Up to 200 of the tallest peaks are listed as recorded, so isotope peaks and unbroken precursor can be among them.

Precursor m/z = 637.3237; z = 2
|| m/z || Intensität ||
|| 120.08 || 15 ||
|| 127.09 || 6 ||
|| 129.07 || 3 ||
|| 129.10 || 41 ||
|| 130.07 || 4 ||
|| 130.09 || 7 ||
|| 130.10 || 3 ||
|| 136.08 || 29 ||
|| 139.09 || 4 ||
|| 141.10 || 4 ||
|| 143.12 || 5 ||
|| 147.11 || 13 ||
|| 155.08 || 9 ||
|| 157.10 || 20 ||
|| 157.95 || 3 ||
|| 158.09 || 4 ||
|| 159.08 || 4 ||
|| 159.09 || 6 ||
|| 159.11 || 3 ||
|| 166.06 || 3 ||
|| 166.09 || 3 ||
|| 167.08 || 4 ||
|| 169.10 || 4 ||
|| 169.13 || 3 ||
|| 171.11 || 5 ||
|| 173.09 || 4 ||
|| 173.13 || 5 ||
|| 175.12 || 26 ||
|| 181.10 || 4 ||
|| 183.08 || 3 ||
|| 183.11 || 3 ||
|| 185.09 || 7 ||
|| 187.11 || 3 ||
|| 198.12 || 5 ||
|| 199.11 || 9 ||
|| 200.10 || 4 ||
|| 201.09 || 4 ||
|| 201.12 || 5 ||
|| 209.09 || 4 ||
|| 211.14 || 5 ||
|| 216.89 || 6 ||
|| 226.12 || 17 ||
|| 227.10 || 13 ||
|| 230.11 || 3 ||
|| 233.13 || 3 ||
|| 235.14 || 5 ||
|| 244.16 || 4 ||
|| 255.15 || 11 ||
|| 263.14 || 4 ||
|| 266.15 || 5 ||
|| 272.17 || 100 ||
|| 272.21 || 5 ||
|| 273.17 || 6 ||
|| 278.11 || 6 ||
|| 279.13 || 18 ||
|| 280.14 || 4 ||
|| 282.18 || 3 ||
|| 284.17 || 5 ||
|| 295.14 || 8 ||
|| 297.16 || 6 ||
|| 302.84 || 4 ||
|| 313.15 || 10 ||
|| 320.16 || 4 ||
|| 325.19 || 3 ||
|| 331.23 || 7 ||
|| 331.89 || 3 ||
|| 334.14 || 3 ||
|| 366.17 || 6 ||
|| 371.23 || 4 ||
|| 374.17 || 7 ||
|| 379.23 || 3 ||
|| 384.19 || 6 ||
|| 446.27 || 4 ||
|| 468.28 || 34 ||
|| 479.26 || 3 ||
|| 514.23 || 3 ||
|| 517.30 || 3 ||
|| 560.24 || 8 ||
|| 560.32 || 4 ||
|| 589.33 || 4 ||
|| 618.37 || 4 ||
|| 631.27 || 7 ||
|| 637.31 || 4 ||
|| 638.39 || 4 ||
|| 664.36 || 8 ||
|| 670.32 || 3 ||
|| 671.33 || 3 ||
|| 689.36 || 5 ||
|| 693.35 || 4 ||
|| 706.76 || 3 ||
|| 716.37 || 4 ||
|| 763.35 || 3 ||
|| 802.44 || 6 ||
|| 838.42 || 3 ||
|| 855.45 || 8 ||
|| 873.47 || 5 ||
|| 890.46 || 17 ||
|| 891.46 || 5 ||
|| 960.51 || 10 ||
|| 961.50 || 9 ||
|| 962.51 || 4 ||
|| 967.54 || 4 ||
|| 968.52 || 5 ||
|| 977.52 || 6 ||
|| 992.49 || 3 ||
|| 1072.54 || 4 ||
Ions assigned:
mz,ion
147.11,y1 +K
331.23,y3 +AL
446.27,y4 +D
517.30,y5 +A
664.36,y6 +F
890.46,y8 +PE
185.09,b2 +SP
313.15,b3 +Q
384.19,b4 +A
129.10,y1-H2O
130.09,y1-NH3
1072.54,y10-NH3
167.08,b2-H2O
295.14,b3-H2O
366.17,b4-H2O
157.10,a2
120.08,imm(F)
891.46,y8 isotope
Plausible peptides:
* SPQAPEFADALK, probability 0.99
Molecular formula: C57H88N14O19
Calculated monoisotopic mass: 1272.6350 Da
Matched intensity: 24%
Backbone bonds with an ion: 8 of 11
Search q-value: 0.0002
Protein match: Laccase abr2 (abr2, E9RBR0)
Protein positions: 446-457
Measured neutral mass: 1272.633 Da
Cleavage: one end was not made by the enzyme
Residues the ladder does not order: S1-P2, P5-E6, A10-L11

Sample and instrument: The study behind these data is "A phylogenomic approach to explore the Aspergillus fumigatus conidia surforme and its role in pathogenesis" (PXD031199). Proteins were digested with trypsin. Mass spectrometer: Q Exactive HF.